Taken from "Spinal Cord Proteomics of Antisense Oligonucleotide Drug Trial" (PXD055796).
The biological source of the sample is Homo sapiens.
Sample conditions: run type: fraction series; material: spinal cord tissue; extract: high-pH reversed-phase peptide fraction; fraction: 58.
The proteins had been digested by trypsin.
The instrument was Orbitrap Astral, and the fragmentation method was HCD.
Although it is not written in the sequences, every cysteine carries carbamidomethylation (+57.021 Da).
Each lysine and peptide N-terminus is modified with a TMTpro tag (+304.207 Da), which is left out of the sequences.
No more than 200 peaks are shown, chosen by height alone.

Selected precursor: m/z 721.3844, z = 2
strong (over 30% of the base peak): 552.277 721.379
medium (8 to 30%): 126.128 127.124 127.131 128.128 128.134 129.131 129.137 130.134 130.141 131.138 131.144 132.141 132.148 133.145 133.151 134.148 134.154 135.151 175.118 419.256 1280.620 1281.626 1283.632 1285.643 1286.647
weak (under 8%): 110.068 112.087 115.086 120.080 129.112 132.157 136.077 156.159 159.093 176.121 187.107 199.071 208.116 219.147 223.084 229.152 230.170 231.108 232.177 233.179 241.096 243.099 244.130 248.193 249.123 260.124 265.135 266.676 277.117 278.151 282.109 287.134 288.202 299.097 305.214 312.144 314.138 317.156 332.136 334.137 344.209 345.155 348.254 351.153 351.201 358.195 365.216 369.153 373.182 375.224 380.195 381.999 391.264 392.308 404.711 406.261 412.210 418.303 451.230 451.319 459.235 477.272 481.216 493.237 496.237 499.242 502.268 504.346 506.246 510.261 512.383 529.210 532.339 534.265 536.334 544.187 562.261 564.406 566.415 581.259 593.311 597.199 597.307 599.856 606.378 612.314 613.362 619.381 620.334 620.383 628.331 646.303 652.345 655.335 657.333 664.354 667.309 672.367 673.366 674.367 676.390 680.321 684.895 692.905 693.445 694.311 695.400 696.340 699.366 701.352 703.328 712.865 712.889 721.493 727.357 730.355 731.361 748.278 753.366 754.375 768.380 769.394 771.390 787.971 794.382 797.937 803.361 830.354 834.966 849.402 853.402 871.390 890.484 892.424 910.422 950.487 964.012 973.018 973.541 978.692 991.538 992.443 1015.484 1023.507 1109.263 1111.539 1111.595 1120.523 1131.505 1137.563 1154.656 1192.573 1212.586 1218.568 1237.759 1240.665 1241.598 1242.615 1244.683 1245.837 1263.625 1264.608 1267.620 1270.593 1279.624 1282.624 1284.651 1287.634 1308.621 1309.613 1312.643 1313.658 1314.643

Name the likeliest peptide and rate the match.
{"NIGSVDTFER": 0.99}

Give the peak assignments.
| m/z | ion |
|---|---|
| 175.118 | y1 +R |
| 451.230 | y3 +FE |
| 552.277 | y4 +T |
| 667.309 | y5 +D |
| 853.402 | y7 +SV |
| 910.422 | y8 +G |
| 1023.507 | y9 +I |
| 419.256 | b1 +N |
| 532.339 | b2 +I |
| 676.390 | b4 +GS |
| 890.484 | b6 +VD |
| 991.538 | b7 +T |
| 287.134 | y2-NH3 |
| 534.265 | y4-H2O |
| 892.424 | y8-H2O |
| 391.264 | a1 |
| 504.346 | a2 |
| 712.865 | prec-NH3++ |
| 721.379 | prec++ |
| 244.130 | int GSV |
| 112.087 | imm. R-NH3 |
| 120.080 | imm. F |
| 129.112 | imm. R |
| 305.214 | intact tag |
| 126.128 | reporter |
| 127.124 | reporter |
| 127.131 | reporter |
| 128.128 | reporter |
| 128.134 | reporter |
| 129.131 | reporter |
| 129.137 | reporter |
| 130.134 | reporter |
| 130.141 | reporter |
| 131.138 | reporter |
| 131.144 | reporter |
| 132.141 | reporter |
| 132.148 | reporter |
| 133.145 | reporter |
| 133.151 | reporter |
| 134.148 | reporter |
| 134.154 | reporter |
| 135.151 | reporter |
| 176.121 | y1 13C |

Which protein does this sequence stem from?
Mitochondrial inner membrane m-AAA protease component AFG3L2 (AFG3L2, Q9Y4W6), residues 215 to 224.

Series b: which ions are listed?
b1, b2, b4, b6 and b7.

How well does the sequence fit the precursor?
Calculated m/z 721.3840 implies an error of +0.6 ppm.

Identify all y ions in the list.
y1, y3, y4, y5, y7, y8 and y9.